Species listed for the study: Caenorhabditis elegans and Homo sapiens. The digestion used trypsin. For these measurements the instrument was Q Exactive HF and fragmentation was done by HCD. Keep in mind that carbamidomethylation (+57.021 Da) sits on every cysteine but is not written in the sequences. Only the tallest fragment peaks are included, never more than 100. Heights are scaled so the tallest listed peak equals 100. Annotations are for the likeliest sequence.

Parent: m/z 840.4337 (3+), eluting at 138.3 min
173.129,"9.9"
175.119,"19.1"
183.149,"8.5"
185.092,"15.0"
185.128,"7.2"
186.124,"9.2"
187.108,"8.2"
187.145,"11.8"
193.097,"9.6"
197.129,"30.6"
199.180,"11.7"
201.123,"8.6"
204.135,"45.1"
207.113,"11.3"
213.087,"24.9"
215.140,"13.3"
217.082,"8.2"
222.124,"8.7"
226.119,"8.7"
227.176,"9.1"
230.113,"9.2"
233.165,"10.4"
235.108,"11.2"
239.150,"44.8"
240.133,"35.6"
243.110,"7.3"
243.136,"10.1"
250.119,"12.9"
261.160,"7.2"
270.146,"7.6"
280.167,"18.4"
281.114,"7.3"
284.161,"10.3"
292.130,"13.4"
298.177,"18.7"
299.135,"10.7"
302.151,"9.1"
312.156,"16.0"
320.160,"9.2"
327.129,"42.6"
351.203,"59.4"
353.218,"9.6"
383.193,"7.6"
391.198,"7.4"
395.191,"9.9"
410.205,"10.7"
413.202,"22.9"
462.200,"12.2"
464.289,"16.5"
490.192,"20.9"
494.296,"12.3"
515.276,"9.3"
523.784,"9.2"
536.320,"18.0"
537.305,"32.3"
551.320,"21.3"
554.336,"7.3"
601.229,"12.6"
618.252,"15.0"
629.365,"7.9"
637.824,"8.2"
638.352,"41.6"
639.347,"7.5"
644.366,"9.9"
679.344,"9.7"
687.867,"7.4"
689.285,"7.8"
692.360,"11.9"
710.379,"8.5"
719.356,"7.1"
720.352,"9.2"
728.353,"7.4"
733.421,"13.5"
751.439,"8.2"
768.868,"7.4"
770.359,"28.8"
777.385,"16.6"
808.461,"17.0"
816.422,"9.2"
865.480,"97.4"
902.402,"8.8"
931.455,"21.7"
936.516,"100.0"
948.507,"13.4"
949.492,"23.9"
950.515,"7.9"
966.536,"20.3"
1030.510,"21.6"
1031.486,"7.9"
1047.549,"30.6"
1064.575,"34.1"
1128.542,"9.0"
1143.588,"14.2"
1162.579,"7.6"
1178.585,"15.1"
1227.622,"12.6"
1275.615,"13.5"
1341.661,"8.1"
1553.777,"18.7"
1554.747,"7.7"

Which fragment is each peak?
mz,ion
173.129,internal SL-28
185.092,internal PS
186.124,y2-18
187.108,y2-17
197.129,internal PV
201.123,internal SL
204.135,y2
213.087,internal PD
217.082,internal SE
233.165,internal LF-28
239.150,b2-18
240.133,b2-17
261.160,internal LF
280.167,internal PSL-18
284.161,internal PVS
292.130,internal YQ
298.177,internal PSL
327.129,internal PDN
351.203,y3
413.202,internal PVSE
464.289,y4
490.192,internal PDNY
494.296,internal PSLPV
523.784,b10-17(2+)
536.320,b5-18
537.305,b5-17
551.320,y5
554.336,b5
618.252,internal PDNYQ
637.824,b12-18(2+)
638.352,y6
719.356,b13-18(2+)
720.352,y14-17(2+)
728.353,b13(2+)
733.421,b7-17
751.439,y7
768.868,y15-17(2+)
777.385,y15(2+)
808.461,y8
865.480,y9
936.516,y10
948.507,b9-18
949.492,b9-17
966.536,b9
1047.549,y11-17
1064.575,y11
1227.622,y12
1275.615,b12-17
1553.777,y15

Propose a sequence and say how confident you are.
QKPSLPVSEPDNYQAGGLSSLFGK (0.99)

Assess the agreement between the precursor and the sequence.
The theoretical value, m/z 840.4307, yields a relative error of +3.5 ppm.

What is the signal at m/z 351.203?
The peak at m/z 351.203 is the ion y3, which here means the last 3 residues (FGK), charge 1+.

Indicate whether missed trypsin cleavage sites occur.
No missed cleavages.

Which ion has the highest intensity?
The signal at m/z 936.516 is annotated y10: the last 10 residues (AGGLSSLFGK), charge 1+.